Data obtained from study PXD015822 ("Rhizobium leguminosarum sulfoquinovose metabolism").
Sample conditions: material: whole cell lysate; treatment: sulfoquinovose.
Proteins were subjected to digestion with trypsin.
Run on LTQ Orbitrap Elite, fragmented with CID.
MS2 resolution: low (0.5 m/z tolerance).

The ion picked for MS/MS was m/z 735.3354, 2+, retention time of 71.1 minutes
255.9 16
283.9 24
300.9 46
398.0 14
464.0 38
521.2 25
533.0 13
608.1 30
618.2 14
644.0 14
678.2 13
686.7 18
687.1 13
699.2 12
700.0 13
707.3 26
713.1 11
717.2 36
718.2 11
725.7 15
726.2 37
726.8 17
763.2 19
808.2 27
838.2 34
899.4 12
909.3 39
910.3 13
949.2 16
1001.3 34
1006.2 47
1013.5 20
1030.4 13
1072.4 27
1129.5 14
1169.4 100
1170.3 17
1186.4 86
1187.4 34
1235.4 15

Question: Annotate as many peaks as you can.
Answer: {"y3-17": 283.9, "y3": 300.9, "b3": 398.0, "y4": 464.0, "y5": 521.2, "y10^2+": 618.2, "y6": 707.3, "p-18^2+": 726.2, "b6": 763.2, "y7": 838.2, "b7": 949.2, "y8": 1001.3, "b8": 1006.2, "y9": 1072.4, "b9": 1169.4, "b9 isotope": 1170.3, "y10": 1235.4}

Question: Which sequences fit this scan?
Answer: AYYAYMWGYPGK (90%)

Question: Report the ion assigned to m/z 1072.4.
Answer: m/z 1072.4 is labelled y9, which refers to the last 9 residues (AYMWGYPGK), charge 1+.